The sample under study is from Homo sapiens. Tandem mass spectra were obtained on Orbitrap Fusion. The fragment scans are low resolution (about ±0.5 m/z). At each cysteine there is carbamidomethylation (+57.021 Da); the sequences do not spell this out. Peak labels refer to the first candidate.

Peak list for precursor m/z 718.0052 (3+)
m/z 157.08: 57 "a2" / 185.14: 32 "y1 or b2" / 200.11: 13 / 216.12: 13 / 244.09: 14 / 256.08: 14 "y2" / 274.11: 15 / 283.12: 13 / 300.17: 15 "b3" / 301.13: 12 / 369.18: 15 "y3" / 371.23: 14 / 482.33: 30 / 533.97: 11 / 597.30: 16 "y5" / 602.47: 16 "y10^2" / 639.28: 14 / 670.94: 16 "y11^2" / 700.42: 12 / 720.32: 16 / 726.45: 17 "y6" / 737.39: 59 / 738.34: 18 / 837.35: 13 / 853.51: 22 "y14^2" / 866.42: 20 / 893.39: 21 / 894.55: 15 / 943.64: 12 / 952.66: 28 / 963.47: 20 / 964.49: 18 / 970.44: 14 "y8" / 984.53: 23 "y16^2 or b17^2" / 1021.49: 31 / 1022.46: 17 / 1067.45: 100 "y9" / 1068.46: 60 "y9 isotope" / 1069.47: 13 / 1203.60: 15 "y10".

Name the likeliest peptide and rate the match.
ALDM[Oxidation]SYDHK[Label:13C(6)15N(2)]PEDEVELAR[Label:13C(6)15N(4)]
Estimated confidence: high

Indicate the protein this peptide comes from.
Protein phosphatase 1G (PPM1G, O15355), residues 359 to 376.